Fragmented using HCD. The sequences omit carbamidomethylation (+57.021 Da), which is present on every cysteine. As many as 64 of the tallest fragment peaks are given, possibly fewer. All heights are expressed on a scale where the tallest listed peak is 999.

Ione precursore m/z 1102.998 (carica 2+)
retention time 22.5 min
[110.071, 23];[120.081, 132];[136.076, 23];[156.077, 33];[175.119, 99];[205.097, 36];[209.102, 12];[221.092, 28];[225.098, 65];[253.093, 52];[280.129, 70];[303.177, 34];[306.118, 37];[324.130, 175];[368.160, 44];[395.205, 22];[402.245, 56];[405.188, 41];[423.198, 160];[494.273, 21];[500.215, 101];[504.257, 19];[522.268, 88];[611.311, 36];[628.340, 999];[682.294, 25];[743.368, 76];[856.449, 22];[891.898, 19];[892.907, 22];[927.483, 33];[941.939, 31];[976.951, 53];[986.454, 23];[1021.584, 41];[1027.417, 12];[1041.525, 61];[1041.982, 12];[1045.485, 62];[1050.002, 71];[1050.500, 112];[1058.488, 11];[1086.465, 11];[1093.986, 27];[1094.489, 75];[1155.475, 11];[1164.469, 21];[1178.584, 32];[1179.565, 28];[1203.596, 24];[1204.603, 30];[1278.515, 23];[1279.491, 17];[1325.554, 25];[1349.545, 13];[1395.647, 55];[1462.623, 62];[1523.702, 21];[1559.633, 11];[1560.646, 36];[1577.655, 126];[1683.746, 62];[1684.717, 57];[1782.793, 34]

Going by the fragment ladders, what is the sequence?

With m/z 1102.998 and charge 2+, the precursor has a neutral mass of 2203.981 Da.

y series, read from the C-terminus, starting from water plus a proton (19.018):
y1 175.119: +156.101 = R
y2 303.177: +128.058 = Q
y3 402.245: +99.068 = V
y5 628.340: +226.095 = a gap (could be E + P, in either order)
y6 743.368: +115.028 = D
y7 856.449: +113.081 = L/I
y8 927.483: +71.034 = A
y9 1041.525: +114.042 = N
y10 1178.584: +137.059 = H
y12 1395.647: +217.063 = a gap (could be C(+57.02) + G, in either order)
y13 1523.702: +128.055 = Q
y14 1683.746: +160.044 = C(+57.02)
Taking the last y ion from MH+ leaves 521.24 = residues not identified by this step

b series, read from the N-terminus, beginning at a proton (1.007):
b2 253.093: +252.086 = a gap (could be D + H, in either order)
b3 324.130: +71.037 = A
b4 423.198: +99.068 = V
b5 522.268: +99.070 = V
b6 682.294: +160.026 = C(+57.02)
b? 1027.417: +345.123 = residues not identified by this step
b? 1164.469: +137.052 = H
b? 1278.515: +114.046 = N
b? 1349.545: +71.030 = A
b? 1462.623: +113.078 = L/I
b? 1577.655: +115.032 = D

Partial sequence: <252.086>AVVCQ<217.063>HNALD<226.095>VQR. L stands for leucine or isoleucine, which have the same mass.

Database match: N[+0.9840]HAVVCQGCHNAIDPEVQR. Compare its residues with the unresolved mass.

252.086 Da is N[+0.9840]H, whose residues add up to 252.086.
217.063 Da is GC[+57.0215], whose residues add up to 217.052.
226.095 Da is PE, whose residues add up to 226.095.
Whole peptide: calculated 2203.985 Da, measured 2203.981.

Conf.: firm
Annotated peaks:
110.071  imm. H
175.119  y1
209.102  internal HA
225.098  a2
253.093  b2
303.177  y2
306.118  b3-H2O
324.130  b3
395.205  a4
402.245  y3
405.188  b4-H2O
423.198  b4
494.273  a5
504.257  b5-H2O
522.268  b5
611.311  y5-NH3
628.340  y5
682.294  b6
743.368  y6
856.449  y7
891.898  y15++
927.483  y8
976.951  y17++
1027.417  b9
1041.525  y9
1045.485  y18++
1093.986  precursor-H2O++
1094.489  precursor-NH3++
1164.469  b10
1178.584  y10
1278.515  b11
1349.545  b12
1395.647  y12
1462.623  b13
1523.702  y13
1559.633  b14-H2O
1560.646  b14-NH3
1577.655  b14
1683.746  y14
1782.793  y15